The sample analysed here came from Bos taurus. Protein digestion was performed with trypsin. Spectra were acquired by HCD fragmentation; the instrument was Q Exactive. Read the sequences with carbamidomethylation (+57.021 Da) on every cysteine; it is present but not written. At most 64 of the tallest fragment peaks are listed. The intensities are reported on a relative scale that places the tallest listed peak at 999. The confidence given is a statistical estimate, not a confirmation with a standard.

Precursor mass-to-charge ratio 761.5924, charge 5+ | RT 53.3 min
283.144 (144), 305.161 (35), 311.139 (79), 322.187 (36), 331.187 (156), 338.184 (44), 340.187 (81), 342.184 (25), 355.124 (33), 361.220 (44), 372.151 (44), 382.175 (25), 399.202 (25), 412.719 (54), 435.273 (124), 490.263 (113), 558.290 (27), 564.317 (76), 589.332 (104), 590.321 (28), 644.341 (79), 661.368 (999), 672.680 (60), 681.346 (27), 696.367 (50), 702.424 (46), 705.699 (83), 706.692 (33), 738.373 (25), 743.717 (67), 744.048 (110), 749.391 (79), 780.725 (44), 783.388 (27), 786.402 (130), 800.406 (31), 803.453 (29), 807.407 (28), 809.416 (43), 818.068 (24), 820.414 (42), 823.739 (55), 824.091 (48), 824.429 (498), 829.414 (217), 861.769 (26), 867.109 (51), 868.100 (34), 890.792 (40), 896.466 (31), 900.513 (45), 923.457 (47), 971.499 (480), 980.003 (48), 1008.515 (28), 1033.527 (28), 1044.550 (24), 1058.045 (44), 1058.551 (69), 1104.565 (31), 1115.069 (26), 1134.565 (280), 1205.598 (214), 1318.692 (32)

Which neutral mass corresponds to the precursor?
M = (m/z − 1.00728) × 5 = 3802.926 Da.

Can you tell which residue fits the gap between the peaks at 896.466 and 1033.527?
The step is 137.061; histidine (H) has residue mass 137.059 and matches it.

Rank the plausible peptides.
LHSMKEGIHAQQKEPMIGVNQELAYFYPELFR, very high

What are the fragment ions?
322.187: y2
435.273: y3
564.317: y4
661.368: y5
331.187: y5^2
824.429: y6
412.719: y6^2
971.499: y7
1134.565: y8
1205.598: y9
1318.692: y10
338.184: b3
783.388: b7
896.466: b8
1033.527: b9
1104.565: b10
809.416: b14^2
923.457: b16^2
980.003: b17^2
1008.515: b18^2
672.680: b18^3
1058.045: b19^2
705.699: b19^3
1115.069: b20^2
743.717: b20^3
786.402: b21^3
829.414: b22^3
867.109: b23^3
890.792: b24^3
305.161: y2-NH3
644.341: y5-NH3
807.407: y6-NH3
800.406: b14-H2O^2
283.144: int YF-CO
311.139: int YF
340.187: int PEL
342.184: int PMI
372.151: int NQE
382.175: int AYF
399.202: int GVNQ
744.048: b20^3 13C
1058.551: b19^2 13C

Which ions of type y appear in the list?
y2, y3, y4, y5, y6, y7, y8, y9 and y10.